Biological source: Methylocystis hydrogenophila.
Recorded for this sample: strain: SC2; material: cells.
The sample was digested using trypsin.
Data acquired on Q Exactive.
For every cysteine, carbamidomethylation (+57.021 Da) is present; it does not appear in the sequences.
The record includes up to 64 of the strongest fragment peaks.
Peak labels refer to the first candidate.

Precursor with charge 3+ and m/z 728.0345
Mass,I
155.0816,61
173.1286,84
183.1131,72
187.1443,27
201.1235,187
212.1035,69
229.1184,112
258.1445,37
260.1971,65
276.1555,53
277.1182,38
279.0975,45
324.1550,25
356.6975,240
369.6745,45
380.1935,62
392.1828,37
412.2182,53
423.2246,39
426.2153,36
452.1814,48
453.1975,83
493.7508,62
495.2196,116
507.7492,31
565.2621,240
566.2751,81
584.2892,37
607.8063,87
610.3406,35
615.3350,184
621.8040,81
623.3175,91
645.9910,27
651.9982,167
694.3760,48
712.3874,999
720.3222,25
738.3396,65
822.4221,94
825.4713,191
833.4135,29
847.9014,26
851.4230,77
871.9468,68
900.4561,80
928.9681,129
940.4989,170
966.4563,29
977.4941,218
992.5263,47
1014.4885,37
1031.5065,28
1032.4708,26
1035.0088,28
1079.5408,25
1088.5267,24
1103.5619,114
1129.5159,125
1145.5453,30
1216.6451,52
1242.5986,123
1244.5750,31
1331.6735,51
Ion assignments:
155.08,internal PG
201.12,a2
212.10,internal PGG
229.12,b2
260.20,y2
279.10,internal YD
324.16,internal PPE
356.70,y6^2
380.19,internal PGGPA
392.18,internal DLY
412.22,internal PADK
423.22,internal DLPP
426.22,b9^2
453.20,internal PPEE
495.22,internal PGGPAD
615.34,y5
621.80,b12^2
652.00,y18^3
694.38,y6-H2O
712.39,y6
825.47,y7
833.41,b9-H2O
851.42,b9
871.95,y15^2
900.46,y16^2
928.97,y17^2
940.50,y8
966.46,b10
977.49,y18^2
1035.01,y19^2
1079.54,b11
1103.56,y9
1216.65,y10
1242.60,b12
1331.67,y11
Putative peptide: IDPGGPADKDLYDLPPEELK
Match confidence: 99%
Formula: C98H152N22O34
Monoisotopic mass: 2181.0841 Da
Share of listed intensity explained: 71%
Bonds covered: 13 of 19
Protein: Glutamine synthetase (glnA, A0A3G8M7X7)
Protein positions: 387-406
Order taken from the database: P6-K9, P16-E18, L19-K20